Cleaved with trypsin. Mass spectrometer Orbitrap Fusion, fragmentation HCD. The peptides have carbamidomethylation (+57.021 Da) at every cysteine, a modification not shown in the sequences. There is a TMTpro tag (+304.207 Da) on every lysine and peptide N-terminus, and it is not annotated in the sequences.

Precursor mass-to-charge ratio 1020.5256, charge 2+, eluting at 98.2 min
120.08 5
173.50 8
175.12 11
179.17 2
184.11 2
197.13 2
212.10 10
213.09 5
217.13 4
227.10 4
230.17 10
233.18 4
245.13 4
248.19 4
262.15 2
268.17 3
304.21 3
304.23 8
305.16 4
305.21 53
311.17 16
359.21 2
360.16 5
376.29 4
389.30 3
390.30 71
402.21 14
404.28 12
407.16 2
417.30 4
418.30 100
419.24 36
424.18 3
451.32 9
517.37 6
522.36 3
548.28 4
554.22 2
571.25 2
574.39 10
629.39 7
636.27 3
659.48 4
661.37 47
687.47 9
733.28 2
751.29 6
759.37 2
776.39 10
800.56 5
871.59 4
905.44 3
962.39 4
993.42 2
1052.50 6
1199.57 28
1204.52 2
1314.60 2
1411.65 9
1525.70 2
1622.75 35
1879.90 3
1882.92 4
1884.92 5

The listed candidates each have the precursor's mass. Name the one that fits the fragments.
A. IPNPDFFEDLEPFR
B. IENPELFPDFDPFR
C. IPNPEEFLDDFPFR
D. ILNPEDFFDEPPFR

Best fit: A
Tally of matched b and y ions: 14 for A, 4 for B, 8 for C and 4 for D.

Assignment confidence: almost certain
Assigned peaks:
175.12  y1
419.24  y3
548.28  y4
661.37  y5
776.39  y6
905.44  y7
1052.50  y8
1199.57  y9
1314.60  y10
1411.65  y11
1525.70  y12
1622.75  y13
418.30  b1
629.39  b3
305.16  y2-NH3
402.21  y3-NH3
759.37  y6-NH3
390.30  a1
184.11  internal PN-CO
212.10  internal PN
213.09  internal PD
217.13  internal PF-CO
227.10  internal EP
245.13  internal PF
360.16  internal PDF
424.18  internal PNPD
571.25  internal PNPDF
636.27  internal PDFFE
751.29  internal PDFFED
120.08  immonium F
305.21  intact tag